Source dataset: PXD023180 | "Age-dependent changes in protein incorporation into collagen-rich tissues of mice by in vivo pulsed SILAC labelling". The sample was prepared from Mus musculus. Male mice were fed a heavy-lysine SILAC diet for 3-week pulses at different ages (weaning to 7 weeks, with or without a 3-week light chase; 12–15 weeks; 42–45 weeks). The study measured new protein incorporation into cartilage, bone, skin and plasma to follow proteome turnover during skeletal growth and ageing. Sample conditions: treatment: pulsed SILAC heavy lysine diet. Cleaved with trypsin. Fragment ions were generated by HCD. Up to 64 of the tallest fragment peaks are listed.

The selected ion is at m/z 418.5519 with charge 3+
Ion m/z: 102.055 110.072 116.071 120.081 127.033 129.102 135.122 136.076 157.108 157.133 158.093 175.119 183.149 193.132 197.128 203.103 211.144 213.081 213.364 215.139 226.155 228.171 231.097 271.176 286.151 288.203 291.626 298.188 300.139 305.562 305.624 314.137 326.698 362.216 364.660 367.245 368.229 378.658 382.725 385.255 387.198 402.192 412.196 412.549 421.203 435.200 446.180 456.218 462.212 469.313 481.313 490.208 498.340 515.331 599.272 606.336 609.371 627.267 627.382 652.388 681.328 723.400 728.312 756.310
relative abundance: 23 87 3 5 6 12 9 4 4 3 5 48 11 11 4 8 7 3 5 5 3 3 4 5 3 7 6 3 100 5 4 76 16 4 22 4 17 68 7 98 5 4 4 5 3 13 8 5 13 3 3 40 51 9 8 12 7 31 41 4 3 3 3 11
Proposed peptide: RETCHELPIR
Confidence: 0.99
Lower-ranked matches: none
PTMs: none
Chemical formula: C52H88N18O16S
Calculated mass: 1252.6346 Da
Mass error: -0.6 ppm
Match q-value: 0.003
Organism: Mus musculus
Order not fixed by the main ion series: R1-E2
Marked peaks: {"385.255": "y3", "110.072": "Imm-H", "314.137": "b5²⁺", "378.658": "b6²⁺", "498.340": "y4", "175.119": "y1", "627.382": "y5", "490.208": "b4", "627.267": "b5", "102.055": "Imm-E", "368.229": "y3-NH3", "462.212": "a4", "435.200": "b7²⁺", "756.310": "b6", "183.149": "LP-CO internal", "193.132": "y3²⁺", "203.103": "ET-CO internal", "599.272": "a5", "609.371": "y5-H2O", "211.144": "LP internal", "382.725": "y6²⁺", "288.203": "y2", "387.198": "b3", "158.093": "y1-NH3", "412.549": "parent-H2O³⁺", "271.176": "y2-NH3", "367.245": "y3-H2O", "305.624": "b5-NH3²⁺", "157.108": "y1-H2O", "231.097": "ET internal", "728.312": "a6", "481.313": "y4-NH3", "286.151": "b2"}